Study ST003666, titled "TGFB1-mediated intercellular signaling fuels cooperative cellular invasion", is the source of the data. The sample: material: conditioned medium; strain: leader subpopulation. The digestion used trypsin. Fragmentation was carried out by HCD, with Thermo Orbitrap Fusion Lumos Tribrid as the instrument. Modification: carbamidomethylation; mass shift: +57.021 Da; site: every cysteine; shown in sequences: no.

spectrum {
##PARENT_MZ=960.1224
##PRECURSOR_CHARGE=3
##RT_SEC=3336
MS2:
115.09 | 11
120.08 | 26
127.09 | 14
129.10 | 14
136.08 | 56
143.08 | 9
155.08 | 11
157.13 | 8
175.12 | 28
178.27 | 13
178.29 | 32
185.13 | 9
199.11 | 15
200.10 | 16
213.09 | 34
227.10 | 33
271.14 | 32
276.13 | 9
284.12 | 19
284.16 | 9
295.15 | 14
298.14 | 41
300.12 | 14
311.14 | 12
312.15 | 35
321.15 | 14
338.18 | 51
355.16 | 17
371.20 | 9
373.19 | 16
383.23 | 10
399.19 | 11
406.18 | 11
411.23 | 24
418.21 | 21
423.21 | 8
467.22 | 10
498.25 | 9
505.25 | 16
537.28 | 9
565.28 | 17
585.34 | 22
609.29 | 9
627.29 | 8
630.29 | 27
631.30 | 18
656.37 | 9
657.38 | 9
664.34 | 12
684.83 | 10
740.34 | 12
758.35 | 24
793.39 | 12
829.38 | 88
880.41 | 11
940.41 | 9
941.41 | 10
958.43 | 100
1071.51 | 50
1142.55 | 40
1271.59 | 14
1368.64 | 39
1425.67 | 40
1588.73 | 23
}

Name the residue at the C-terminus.
Arginine, R.

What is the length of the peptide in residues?
The peptide has 25 residues.

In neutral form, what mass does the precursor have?
2877.345 Da, found by subtracting 1.00728 from the m/z and multiplying the difference by 3.

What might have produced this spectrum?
{"AAQFFVESPDVVYGPEAIEAQYEYR": "99%"}

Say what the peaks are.
a2 115.09, immonium F 120.08, int(GP-CO) 127.09, immonium Y 136.08, b2 143.08, int(GP) 155.08, int(AI-CO) 157.13, y1 175.12, int(AI) 185.13, int(PE-CO) 199.11, int(AQ) 200.10, int(PD) 213.09, int(PE) 227.10, b3 271.14, int(QF) 276.13, int(GPE) 284.12, int(FF) 295.15, int(PEA) 298.14, int(SPD) 300.12, int(PDV) 312.15, y2-NH3 321.15, y2 338.18, int(GPEA) 355.16, int(SPDV) 399.19, int(PDVV) 411.23, b4 418.21, int(QFF) 423.21, y3 467.22, a5 537.28, b5 565.28, y10-H2O++ 627.29, y4 630.29, b6 664.34, y11++ 684.83, y5 758.35, b7 793.39, y6 829.38, y7-H2O 940.41, y7-NH3 941.41, y7 958.43, y8 1071.51, y9 1142.55, y10 1271.59, y11 1368.64, y12 1425.67, y13 1588.73

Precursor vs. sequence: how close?
From the calculated m/z, 960.1239, an error of -1.5 ppm follows.

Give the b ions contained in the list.
b2, b3, b4, b5, b6 and b7.

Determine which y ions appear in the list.
y1, y2, y3, y4, y5, y6, y7, y8, y9, y10, y11, y12 and y13.

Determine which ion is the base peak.
At m/z 958.43 the ion is y7, which denotes the last 7 residues (EAQYEYR), charge 1+.